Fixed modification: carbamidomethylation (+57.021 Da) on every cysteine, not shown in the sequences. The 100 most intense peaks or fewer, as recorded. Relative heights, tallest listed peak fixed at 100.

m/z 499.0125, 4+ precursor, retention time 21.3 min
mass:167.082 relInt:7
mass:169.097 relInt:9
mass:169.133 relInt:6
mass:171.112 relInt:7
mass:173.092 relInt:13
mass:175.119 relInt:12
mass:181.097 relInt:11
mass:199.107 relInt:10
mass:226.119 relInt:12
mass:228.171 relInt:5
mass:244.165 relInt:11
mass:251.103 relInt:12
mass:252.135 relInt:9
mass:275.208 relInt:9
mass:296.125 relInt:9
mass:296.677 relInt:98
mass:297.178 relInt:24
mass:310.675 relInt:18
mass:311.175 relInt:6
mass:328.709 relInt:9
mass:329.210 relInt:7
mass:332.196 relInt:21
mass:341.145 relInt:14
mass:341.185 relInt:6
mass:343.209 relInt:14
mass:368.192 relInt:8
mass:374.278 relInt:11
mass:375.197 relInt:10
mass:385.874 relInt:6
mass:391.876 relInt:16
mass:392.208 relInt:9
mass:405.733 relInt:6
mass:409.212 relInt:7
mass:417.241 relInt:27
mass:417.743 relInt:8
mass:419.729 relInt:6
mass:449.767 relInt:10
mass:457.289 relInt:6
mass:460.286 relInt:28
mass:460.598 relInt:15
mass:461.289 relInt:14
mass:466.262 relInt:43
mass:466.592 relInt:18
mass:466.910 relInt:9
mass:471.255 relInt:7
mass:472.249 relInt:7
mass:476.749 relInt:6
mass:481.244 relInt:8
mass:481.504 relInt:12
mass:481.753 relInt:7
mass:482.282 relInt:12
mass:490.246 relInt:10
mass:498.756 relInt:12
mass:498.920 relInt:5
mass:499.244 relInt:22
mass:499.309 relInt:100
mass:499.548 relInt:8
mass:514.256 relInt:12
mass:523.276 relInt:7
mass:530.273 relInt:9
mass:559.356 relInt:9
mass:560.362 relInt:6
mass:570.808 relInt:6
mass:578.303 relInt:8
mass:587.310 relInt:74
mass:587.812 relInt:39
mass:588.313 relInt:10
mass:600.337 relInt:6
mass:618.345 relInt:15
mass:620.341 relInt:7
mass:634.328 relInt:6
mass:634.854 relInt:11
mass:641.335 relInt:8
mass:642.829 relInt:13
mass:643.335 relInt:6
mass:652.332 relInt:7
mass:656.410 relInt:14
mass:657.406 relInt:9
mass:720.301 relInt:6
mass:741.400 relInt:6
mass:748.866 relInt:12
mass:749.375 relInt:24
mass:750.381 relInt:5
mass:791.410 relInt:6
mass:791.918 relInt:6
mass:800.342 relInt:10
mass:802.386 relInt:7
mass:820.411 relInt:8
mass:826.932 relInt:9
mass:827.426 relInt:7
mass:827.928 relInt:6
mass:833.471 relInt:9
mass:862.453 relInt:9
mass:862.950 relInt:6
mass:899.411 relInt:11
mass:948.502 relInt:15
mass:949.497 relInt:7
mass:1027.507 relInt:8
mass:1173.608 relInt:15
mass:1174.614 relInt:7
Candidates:
1. APTAALS[Dehydrated]PEPQDSKEDVKK (75%)
2. APTAALSPE[Dehydrated]PQDSKEDVKK (15%)
3. anything else (10%)
The site of the modification is ambiguous.
Peak assignments (top candidate): 169.097 (b(2)); 252.135 (b(3)-H2O); 275.208 (y(2)); 296.125 (S[Dehydrated]PE internal); 341.145 (PQD internal); 341.185 (b(4)); 374.278 (y(3)); 391.876 (y(10)+++); 392.208 (y(10)+++ isotope); 409.212 (LS[Dehydrated]PE internal); 417.241 (y(7)++); 417.743 (y(7)++ isotope); 490.246 (y(13)+++); 530.273 (y(9)-NH3++); 578.303 (y(10)-H2O++); 587.310 (y(10)++); 587.812 (y(10)++ isotope); 588.313 (y(10)++ 2nd isotope); 600.337 (y(5)-H2O); 618.345 (y(5)); 641.335 (y(18)+++); 642.829 (y(11)-H2O++); 643.335 (y(11)-H2O++ isotope); 791.410 (y(14)++); 791.918 (y(14)++ isotope); 820.411 (b(9)); 826.932 (y(15)++); 827.426 (y(15)++ isotope); 827.928 (y(15)++ 2nd isotope); 833.471 (y(7)); 862.453 (y(16)++); 862.950 (y(16)++ isotope); 948.502 (y(8)); 949.497 (y(8) isotope); 1027.507 (b(11)-H2O); 1173.608 (y(10)); 1174.614 (y(10) isotope)

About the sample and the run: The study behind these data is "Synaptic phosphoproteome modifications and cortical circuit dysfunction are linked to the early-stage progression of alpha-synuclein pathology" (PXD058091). Sample source (organism): Mus musculus. Recorded for this sample: strain: C57; material: sensorimotor cortex homogenate; treatment: alpha-synuclein preformed fibrils; time: 3 months post-injection; extract: phosphopeptide enrichment (PolyMAC). The peptides come from proteins digested with trypsin. Run on Orbitrap Fusion Lumos, fragmented with HCD.